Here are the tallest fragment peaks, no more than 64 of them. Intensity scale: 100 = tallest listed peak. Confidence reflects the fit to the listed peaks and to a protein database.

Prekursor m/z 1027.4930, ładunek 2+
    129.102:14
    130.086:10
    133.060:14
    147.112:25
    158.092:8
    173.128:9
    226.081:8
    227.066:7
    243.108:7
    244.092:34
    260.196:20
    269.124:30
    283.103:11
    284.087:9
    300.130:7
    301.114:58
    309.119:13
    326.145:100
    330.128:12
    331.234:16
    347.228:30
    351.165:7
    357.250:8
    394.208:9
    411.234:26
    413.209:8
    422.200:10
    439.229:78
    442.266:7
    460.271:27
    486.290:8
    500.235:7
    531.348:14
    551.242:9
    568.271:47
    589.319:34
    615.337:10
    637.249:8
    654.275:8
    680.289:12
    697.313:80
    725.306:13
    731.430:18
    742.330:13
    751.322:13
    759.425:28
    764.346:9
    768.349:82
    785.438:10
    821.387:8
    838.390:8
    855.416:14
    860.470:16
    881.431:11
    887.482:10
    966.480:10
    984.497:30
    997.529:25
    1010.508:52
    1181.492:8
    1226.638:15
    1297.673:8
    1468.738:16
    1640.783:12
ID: DQGLGDNGATQHEAEALSLK
Match probability: 99%
Modifications: none; Formula: C84H136N26O34; Calculated mass: 2052.9712 Da; Precursor mass error: +0.1 ppm; Share of listed intensity explained: 29%; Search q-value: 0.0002; Order not shown by the fragments: D1-Q2, G5-D6, N7-G8, T10-Q11, A14-E15, A16-L17
Peak identities:
y(1)-H2O: 129.102
y(1)-NH3: 130.086
y(1): 147.112
b(2)-H2O: 226.081
b(2)-NH3: 227.066
int(NGA): 243.108
b(2): 244.092
y(2): 260.196
b(3)-H2O: 283.103
b(3)-NH3: 284.087
b(3): 301.114
int(EAE): 330.128
y(3): 347.228
y(5): 531.348
y(7): 731.430
y(8): 860.470
y(9): 997.529
y(11): 1226.638
y(12): 1297.673
y(14): 1468.738
y(16): 1640.783

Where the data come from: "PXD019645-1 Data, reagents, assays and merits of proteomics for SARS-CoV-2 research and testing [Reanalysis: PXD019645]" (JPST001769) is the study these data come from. The peptides come from proteins digested with trypsin. The measurements were made on Orbitrap Fusion Lumos.